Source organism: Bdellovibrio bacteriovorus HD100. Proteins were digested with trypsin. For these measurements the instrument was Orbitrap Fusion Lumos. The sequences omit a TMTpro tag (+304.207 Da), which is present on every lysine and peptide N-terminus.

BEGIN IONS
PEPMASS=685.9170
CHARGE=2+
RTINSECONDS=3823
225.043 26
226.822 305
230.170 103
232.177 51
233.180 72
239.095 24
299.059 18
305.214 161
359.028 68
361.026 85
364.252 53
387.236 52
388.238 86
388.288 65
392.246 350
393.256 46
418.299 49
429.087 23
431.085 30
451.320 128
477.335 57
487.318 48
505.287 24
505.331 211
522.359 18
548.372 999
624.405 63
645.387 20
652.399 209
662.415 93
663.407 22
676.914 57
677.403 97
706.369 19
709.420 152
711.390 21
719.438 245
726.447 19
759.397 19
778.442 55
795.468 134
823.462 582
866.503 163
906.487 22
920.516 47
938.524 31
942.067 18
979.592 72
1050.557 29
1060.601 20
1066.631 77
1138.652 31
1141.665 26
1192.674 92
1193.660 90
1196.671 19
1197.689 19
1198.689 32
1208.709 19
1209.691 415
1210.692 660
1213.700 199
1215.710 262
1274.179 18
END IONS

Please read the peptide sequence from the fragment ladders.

Precursor m/z 685.9170 at 2+ works out to 1369.819 Da neutral mass.

Beginning at water plus a proton (19.018), read the y ions from the C-terminus:
y1 451.320: +432.302 = K(+304.21)
y2 548.372: +97.052 = P
y3 662.415: +114.043 = N
y4 719.438: +57.023 = G
y5 866.503: +147.065 = F
y6 979.592: +113.089 = L/I
From: last y ion; to: whole peptide (MH+); difference: 391.23 = S with the terminal +304.21

Reading from the N-terminal end, the b series starts at a proton (1.007):
b1 392.246: +391.239 = S with the terminal +304.21
b2 505.331: +113.085 = L/I
b3 652.399: +147.068 = F
b4 709.420: +57.021 = G
b5 823.462: +114.042 = N
b6 920.516: +97.054 = P
Step from the final b ion to the whole peptide (MH+ - H2O): 432.30 = K(+304.21)

We match the spectrum to SLFGNPK, calculated mass 1369.821 Da. These steps cannot tell L from I.

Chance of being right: 0.99
Fragment assignments: intact tag = 305.214 | a1 = 364.252 | b1 = 392.246 | y1 = 451.320 | a2 = 477.335 | b2-H2O = 487.318 | b2 = 505.331 | y2 = 548.372 | a3 = 624.405 | y3-NH3 = 645.387 | b3 = 652.399 | y3 = 662.415 | parent-H2O²⁺ = 676.914 | parent-NH3²⁺ = 677.403 | b4 = 709.420 | y4 = 719.438 | a5 = 795.468 | b5 = 823.462 | y5 = 866.503 | b6 = 920.516 | y6 = 979.592